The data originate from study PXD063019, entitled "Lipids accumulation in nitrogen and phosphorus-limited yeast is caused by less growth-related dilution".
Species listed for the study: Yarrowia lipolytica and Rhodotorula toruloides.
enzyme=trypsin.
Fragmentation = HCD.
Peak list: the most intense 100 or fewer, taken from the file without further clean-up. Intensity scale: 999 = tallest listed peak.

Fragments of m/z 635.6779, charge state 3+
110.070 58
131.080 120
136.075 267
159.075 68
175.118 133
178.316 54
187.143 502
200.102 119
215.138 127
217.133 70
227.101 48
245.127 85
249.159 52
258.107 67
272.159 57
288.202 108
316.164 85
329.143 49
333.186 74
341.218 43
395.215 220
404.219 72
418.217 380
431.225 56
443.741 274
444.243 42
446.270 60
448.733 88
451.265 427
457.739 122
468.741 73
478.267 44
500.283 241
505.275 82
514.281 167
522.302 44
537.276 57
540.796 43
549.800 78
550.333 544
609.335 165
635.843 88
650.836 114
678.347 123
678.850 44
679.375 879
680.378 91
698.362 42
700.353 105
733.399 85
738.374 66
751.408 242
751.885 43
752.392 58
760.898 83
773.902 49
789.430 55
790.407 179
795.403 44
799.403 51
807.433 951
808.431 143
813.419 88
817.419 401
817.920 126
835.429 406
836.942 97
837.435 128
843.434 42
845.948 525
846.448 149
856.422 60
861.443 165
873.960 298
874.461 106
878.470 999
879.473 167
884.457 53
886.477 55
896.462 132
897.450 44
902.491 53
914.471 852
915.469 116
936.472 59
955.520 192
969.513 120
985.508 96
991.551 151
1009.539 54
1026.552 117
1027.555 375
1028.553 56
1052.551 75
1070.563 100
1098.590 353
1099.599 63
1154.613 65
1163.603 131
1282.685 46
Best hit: TLGLHTQYLAQEVYLR
ID confidence: confident, 99%
Mods: none; Formula: C87H137N23O25; Theoretical neutral mass: 1904.0156 Da; Mass error: -2.0 ppm; Bonds covered: 15 of 15; Stretches of unproven order: none
Peaks accounted for:
| m/z | ion |
|---|---|
| 175.118 | y1+ |
| 288.202 | y2+ |
| 451.265 | y3+ |
| 550.333 | y4+ |
| 679.375 | y5+ |
| 807.433 | y6+ |
| 404.219 | y6++ |
| 878.470 | y7+ |
| 991.551 | y8+ |
| 1154.613 | y9+ |
| 1282.685 | y10+ |
| 760.898 | y12++ |
| 845.948 | y14++ |
| 902.491 | y15++ |
| 215.138 | b2+ |
| 272.159 | b3+ |
| 522.302 | b5+ |
| 751.408 | b7+ |
| 914.471 | b8+ |
| 457.739 | b8++ |
| 1027.555 | b9+ |
| 514.281 | b9++ |
| 1098.590 | b10+ |
| 549.800 | b10++ |
| 678.347 | b12++ |
| 789.430 | y6-H2O+ |
| 790.407 | y6-NH3+ |
| 395.215 | y6-H2O++ |
| 861.443 | y7-NH3+ |
| 431.225 | y7-NH3++ |
| 751.885 | y12-H2O++ |
| 836.942 | y14-H2O++ |
| 837.435 | y14-NH3++ |
| 733.399 | b7-H2O+ |
| 896.462 | b8-H2O+ |
| 897.450 | b8-NH3+ |
| 448.733 | b8-H2O++ |
| 1009.539 | b9-H2O+ |
| 505.275 | b9-H2O++ |
| 540.796 | b10-H2O++ |
| 187.143 | a2+ |
| 886.477 | a8+ |
| 200.102 | AQ internal |
| 258.107 | QE internal |
| 329.143 | AQE internal |
| 110.070 | immonium H |
| 136.075 | immonium Y |
| 678.850 | b12++ iso1 |
| 680.378 | y5+ iso1 |
| 752.392 | y12-H2O++ iso1 |
| 808.431 | y6+ iso1 |
| 846.448 | y14++ iso1 |
| 879.473 | y7+ iso1 |
| 915.469 | b8+ iso1 |
| 1028.553 | b9+ iso1 |
| 1099.599 | b10+ iso1 |
Probably mixed in: SAISFVHGGITPEYLASR [z=3] - b2+ 159.075, y3+ 333.186, y4+ 446.270, y5+ 609.335, y6+ 738.374, b8+ 799.403, y7+ 835.429, y8+ 936.472, b10+ 969.513, b11+ 1070.563, y11+ 1163.603